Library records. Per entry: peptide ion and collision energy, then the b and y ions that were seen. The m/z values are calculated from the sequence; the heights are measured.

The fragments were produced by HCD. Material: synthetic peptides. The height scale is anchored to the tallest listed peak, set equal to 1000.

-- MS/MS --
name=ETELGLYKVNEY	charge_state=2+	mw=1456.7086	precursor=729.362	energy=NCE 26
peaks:
	(182.081,220) <y1>
	(231.098,150) <b2>
	(311.124,60) <y2>
	(360.140,450) <b3>
	(425.167,80) <y3>
	(473.224,90) <b4>
	(524.235,30) <y4>
	(530.246,100) <b5>
	(574.303,60) <b10++>
	(638.825,50) <b11++>
	(643.330,100) <b6>
	(652.330,300) <y5>
	(806.393,100) <b7>
	(815.393,530) <y6>
	(928.477,220) <y7>
	(934.488,30) <b8>
	(985.499,1000) <y8>
	(1033.556,180) <b9>
	(1098.583,330) <y9>
	(1147.599,160) <b10>
	(1227.626,140) <y10>
	(1276.642,100) <b11>

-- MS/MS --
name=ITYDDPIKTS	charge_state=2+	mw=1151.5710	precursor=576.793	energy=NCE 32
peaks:
	(106.050,60) <y1>
	(207.098,290) <y2>
	(215.139,700) <b2>
	(335.193,600) <y3>
	(545.329,900) <y5>
	(660.356,260) <y6>
	(705.309,150) <b6>
	(775.383,380) <y7>
	(938.447,1000) <y8>
	(1039.494,600) <y9>

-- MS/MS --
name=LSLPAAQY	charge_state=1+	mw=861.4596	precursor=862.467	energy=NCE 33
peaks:
	(182.081,30) <y1>
	(201.123,40) <b2>
	(310.140,180) <y2>
	(314.207,40) <b3>
	(381.177,130) <y3>
	(411.260,40) <b4>
	(452.214,30) <y4>
	(482.297,30) <b5>
	(549.267,1000) <y5>
	(553.334,40) <b6>
	(662.351,140) <y6>
	(681.393,40) <b7>

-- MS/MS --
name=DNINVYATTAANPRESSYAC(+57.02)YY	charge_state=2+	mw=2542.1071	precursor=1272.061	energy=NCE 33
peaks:
	(182.081,30) <y1>
	(230.077,1000) <b2>
	(343.161,480) <b3>
	(345.145,210) <y2>
	(457.204,630) <b4>
	(505.175,120) <y3>
	(556.273,710) <b5>
	(576.212,20) <y4>
	(719.336,140) <b6>
	(790.373,110) <b7>
	(891.421,50) <b8>
	(992.468,10) <b9>
	(1063.505,20) <b10>
	(1134.543,20) <b11>
	(1198.483,20) <y9>
	(1295.536,340) <y10>
	(1409.579,140) <y11>
	(1480.616,120) <y12>
	(1551.653,50) <y13>
	(1652.701,10) <y14>

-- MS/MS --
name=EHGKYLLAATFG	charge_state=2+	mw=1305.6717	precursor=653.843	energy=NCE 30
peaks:
	(223.108,1000) <y2>
	(267.109,350) <b2>
	(324.155,210) <y3>
	(395.193,50) <y4>
	(421.232,40) <b7++>
	(452.225,30) <b4>
	(456.751,130) <b8++>
	(466.230,40) <y5>
	(492.269,200) <b9++>
	(520.792,30) <y10++>
	(542.793,260) <b10++>
	(579.314,20) <y6>
	(589.322,60) <y11++>
	(615.289,40) <b5>
	(616.327,40) <b11++>
	(728.373,100) <b6>
	(841.457,130) <b7>
	(912.494,150) <b8>
	(983.531,250) <b9>
	(1040.578,100) <y10>
	(1084.579,200) <b10>

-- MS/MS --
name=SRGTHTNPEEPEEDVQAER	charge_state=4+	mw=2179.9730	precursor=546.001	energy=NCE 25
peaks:
	(175.119,50) <y1>
	(252.132,50) <y4++>
	(301.666,70) <y5++>
	(304.162,60) <y2>
	(359.180,20) <y6++>
	(370.504,20) <b10+++>
	(375.199,310) <y3>
	(377.683,40) <b7++>
	(423.701,20) <y7++>
	(445.869,30) <b12+++>
	(488.883,20) <b13+++>
	(490.731,150) <b9++>
	(503.257,650) <y4>
	(527.225,20) <b14+++>
	(536.749,70) <y9++>
	(539.268,20) <b5>
	(555.252,1000) <b10++>
	(602.326,150) <y5>
	(603.779,80) <b11++>
	(640.316,20) <b6>
	(668.300,420) <b12++>
	(717.353,220) <y6>
	(732.821,100) <b13++>
	(754.359,130) <b7>
	(790.335,650) <b14++>
	(839.869,50) <b15++>
	(846.395,160) <y7>
	(975.438,10) <y8>
	(980.454,20) <b9>
	(1109.497,80) <b10>

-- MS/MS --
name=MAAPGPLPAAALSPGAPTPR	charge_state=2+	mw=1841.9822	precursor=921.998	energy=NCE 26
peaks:
	(203.085,20) <b2>
	(274.122,20) <b3>
	(428.196,10) <b5>
	(470.272,20) <y4>
	(603.336,40) <y13++>
	(638.333,60) <b7>
	(695.383,60) <y7>
	(708.404,20) <y15++>
	(736.915,10) <y16++>
	(782.416,50) <y8>
	(785.441,1000) <y17++>
	(820.960,180) <y18++>
	(895.500,30) <y9>
	(966.537,30) <y10>
	(1037.574,40) <y11>
	(1108.611,10) <y12>
	(1148.613,10) <b13>
	(1205.664,290) <y13>
	(1415.801,30) <y15>
	(1472.822,20) <y16>
	(1569.875,30) <y17>